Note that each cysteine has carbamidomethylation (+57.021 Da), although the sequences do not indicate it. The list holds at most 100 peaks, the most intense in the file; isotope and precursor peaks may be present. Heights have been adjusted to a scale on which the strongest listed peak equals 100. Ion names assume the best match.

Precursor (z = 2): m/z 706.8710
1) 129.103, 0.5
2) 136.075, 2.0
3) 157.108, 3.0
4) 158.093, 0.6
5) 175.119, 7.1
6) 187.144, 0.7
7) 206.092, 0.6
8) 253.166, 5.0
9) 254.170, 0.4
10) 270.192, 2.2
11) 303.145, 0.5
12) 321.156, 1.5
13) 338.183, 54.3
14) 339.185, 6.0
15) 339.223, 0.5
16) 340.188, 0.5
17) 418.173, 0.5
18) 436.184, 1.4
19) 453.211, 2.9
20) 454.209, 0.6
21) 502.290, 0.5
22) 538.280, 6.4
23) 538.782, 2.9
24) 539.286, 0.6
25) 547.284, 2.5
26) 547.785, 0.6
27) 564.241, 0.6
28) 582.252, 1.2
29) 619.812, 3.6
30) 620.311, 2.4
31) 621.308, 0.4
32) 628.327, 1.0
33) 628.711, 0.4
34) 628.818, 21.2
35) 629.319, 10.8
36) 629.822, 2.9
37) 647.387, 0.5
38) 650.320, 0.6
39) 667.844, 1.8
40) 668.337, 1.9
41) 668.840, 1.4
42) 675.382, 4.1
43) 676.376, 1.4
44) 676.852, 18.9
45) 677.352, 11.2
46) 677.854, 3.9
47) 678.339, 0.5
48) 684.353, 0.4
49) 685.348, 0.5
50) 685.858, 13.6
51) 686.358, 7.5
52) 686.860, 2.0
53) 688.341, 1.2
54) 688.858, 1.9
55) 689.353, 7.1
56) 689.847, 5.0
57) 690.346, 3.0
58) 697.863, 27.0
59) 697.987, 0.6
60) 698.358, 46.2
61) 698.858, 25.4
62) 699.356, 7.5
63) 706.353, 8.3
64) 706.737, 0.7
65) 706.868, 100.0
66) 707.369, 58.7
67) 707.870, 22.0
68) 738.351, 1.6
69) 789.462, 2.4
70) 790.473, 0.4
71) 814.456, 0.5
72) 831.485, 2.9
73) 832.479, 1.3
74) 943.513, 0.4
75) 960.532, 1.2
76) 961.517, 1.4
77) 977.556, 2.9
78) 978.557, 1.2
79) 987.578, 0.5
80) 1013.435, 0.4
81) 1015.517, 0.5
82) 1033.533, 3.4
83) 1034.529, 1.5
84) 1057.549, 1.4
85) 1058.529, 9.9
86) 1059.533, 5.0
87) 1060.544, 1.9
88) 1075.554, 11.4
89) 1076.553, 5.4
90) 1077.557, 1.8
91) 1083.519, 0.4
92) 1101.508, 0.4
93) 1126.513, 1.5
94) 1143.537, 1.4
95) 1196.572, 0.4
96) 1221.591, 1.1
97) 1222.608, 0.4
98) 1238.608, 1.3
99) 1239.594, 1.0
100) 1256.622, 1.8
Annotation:
706.87: parent 2+
707.37: parent 2+ isotope
338.18: y2
698.36: parent-NH3 2+
697.86: parent-H2O 2+
698.86: parent-NH3 2+ isotope
707.87: parent 2+ 2nd isotope
1075.55: b8
1058.53: b8-NH3
699.36: parent-NH3 2+ 2nd isotope
175.12: y1
538.28: b8 2+
339.19: y2 isotope
1076.55: b8 isotope
1059.53: b8-NH3 isotope
253.17: b2-NH3
675.38: b5
619.81: b9 2+
157.11: y1-H2O
538.78: b8 2+ isotope
453.21: y3
831.49: b6
620.31: b9 2+ isotope
270.19: b2
136.08: imm(Y)
1060.54: b8-NH3 2nd isotope
1077.56: b8 2nd isotope
738.35: y5
321.16: y2-NH3
1126.51: y8-NH3
1057.55: b8-H2O
436.18: y3-NH3
1143.54: y8
1238.61: b9
960.53: b7
582.25: y4
1221.59: b9-NH3
650.32: y9 2+
158.09: y1-NH3
539.29: b8 2+ 2nd isotope
564.24: y4-H2O
340.19: y2 2nd isotope
647.39: a5
814.46: b6-NH3
254.17: b2-NH3 isotope
1013.44: y7-NH3
Best candidate: IRLYEREDYR [confident]
Precursor mass error: +4.7 ppm
Cleavages seen: 7 of 9

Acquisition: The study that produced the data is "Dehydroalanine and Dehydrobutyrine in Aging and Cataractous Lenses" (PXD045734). Taxonomy: Homo sapiens. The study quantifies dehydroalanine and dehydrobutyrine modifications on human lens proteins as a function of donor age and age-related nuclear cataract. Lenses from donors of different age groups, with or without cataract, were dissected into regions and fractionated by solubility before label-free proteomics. Digestion: trypsin. Fragmentation was carried out by HCD, with Q Exactive as the instrument.